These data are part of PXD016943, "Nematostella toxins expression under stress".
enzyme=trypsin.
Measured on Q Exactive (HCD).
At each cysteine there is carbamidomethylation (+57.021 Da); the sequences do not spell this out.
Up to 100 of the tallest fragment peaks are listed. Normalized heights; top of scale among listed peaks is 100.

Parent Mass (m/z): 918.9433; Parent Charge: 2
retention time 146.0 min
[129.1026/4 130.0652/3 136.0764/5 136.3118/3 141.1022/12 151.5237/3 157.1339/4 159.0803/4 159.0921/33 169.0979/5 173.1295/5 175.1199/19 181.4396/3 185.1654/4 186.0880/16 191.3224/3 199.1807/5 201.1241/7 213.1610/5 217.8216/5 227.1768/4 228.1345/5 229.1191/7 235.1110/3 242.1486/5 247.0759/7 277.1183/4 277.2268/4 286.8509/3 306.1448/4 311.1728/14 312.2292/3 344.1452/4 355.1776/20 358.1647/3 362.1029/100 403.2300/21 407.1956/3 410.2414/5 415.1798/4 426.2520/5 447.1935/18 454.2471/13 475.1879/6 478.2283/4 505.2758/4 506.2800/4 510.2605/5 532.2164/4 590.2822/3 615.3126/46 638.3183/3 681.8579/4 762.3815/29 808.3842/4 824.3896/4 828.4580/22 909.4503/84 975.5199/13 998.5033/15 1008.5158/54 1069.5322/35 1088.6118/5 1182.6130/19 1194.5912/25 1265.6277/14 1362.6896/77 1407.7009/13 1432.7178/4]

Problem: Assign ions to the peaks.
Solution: {"y_1 +R": 175.1199, "y_3 +VE": 403.2300, "y_5 +PD": 615.3126, "y_6 +F": 762.3815, "y_7 +F": 909.4503, "y_8 +V": 1008.5158, "y_9 +W": 1194.5912, "y_10 +A": 1265.6277, "y_11 +P": 1362.6896, "b_2 +MD": 247.0759, "b_3 +D": 362.1029, "b_4 +L": 475.1879, "a_4": 447.1935, "PA-CO internal": 141.1022, "PA internal": 169.0979, "DL-CO internal": 201.1241, "DL internal": 229.1191, "DDL internal": 344.1452, "PAW internal": 355.1776, "PAWV internal": 454.2471, "W immonium": 159.0921}

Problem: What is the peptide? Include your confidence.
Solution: MDDLPAWVFFPDVER - 0.99

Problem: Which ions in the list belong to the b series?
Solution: b2, b3 and b4.

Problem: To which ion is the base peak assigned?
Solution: mz=362.1029; ion=b_3; description=the first 3 residues (MDD), charge 1+

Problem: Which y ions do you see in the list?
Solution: y1, y3, y5, y6, y7, y8, y9, y10 and y11.

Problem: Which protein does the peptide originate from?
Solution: Uncharacterized protein (NEMVEDRAFT_v1g247335, A7STM9), residues 113 to 127.